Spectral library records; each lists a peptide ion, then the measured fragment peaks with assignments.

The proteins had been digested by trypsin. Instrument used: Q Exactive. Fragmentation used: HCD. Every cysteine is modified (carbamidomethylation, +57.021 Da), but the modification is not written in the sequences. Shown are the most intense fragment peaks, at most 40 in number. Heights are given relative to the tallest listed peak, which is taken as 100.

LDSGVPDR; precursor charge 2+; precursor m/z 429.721
183.113 18
185.092 6 int(PD-28)
199.145 10
201.124 21 a_2
213.087 8 int(PD)
224.140 5
226.118 7
227.139 4
229.118 18 b_2
230.115 6
242.077 8
252.135 8
273.119 6 y_2-17
287.134 5
301.129 4
304.163 4
327.167 8
370.173 43 y_3-17
387.200 53 y_3
403.232 6
412.209 5
420.723 18
438.212 5
446.239 9
486.272 6 y_4
514.301 7
533.273 4
543.292 16 y_5
563.243 6
585.339 4
589.310 18
590.306 8
630.323 100 y_6
676.328 4
685.410 5
686.329 6
703.353 27
714.324 5
727.339 10 y_7-18
745.350 38 y_7
Estimated probability: 99%

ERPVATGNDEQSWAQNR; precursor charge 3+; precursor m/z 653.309
197.129 9 int(PV)
246.125 8 int(SW-28)
269.125 39 b_2-17
270.161 10
272.136 19 y_2-17
274.120 11 int(SW)
286.152 31 b_2
289.164 19 y_2
341.219 8
371.123 8
388.149 8 int(TGND)
400.195 9 y_3-17
417.221 35 y_3
438.273 15
454.279 14 a_4
464.263 8 b_4-18
471.232 16 y_4-17
482.274 24 b_4
488.259 90 y_4
525.315 25 a_5
553.312 39 b_5
626.361 14
636.350 11 b_6-18
674.338 65 y_5
685.404 10
711.382 19 b_7
761.370 100 y_6
797.427 10 a_8
798.476 8
825.427 25 b_8
847.401 8
868.469 9
872.404 23 y_7-17
889.430 44 y_7
922.442 11 b_9-18
923.433 11 b_9-17
940.451 70 b_9
1018.471 9 y_8
1042.510 9
1069.488 17 b_10
Estimated probability: 99%

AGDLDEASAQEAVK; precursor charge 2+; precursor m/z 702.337
186.076 10
201.123 32 int(DL-28)
204.087 29
226.119 30
229.118 23 int(DL)
240.134 17
244.092 100 b_3
244.130 9
245.077 16 int(DE)
246.181 8 y_2
258.108 15 int(QE)
270.108 9
316.115 13 int(DEA)
317.219 16 y_3
325.187 10
328.114 12
329.146 19 int(AQE)
329.182 17
344.145 8 int(DLD)
358.171 9 int(ASAQ)
359.118 13
414.207 8
417.215 9
442.201 9
446.262 23 y_4
469.207 11
487.214 19
557.294 9 y_5-17
574.318 11 y_5
586.284 9
586.368 11
631.252 13
639.760 17
640.263 25
645.357 19 y_6
732.390 43 y_7
803.426 48 y_8
914.456 9 y_9-18
932.469 24 y_9
1047.501 37 y_10
Estimated probability: 99%

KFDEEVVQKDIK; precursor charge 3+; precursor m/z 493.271
201.123 16
207.112 23
226.119 19
228.133 18 int(VQ)
231.149 16
239.150 16
240.133 22
245.077 23 int(DE)
260.197 100 y_2
263.102 21 int(FD)
267.108 17
307.144 19
355.161 36
357.214 17 y_3-18
361.184 18
374.120 35 int(DEE)
375.225 28 y_3
432.220 25
457.810 26
471.259 20 int(VQKD)
473.190 18 int(DEEV)
476.966 19
485.294 16
503.218 16 b_4-17
503.323 27 y_4
520.238 18 b_4
579.252 28
614.353 36 y_5-17
631.380 25 y_5
632.263 17 b_5-17
649.284 45 b_5
698.386 18
720.362 19 a_6
726.323 17
730.448 34 y_6
748.349 40 b_6
765.356 23
766.351 30
827.425 20
830.433 19
Estimated probability: 99%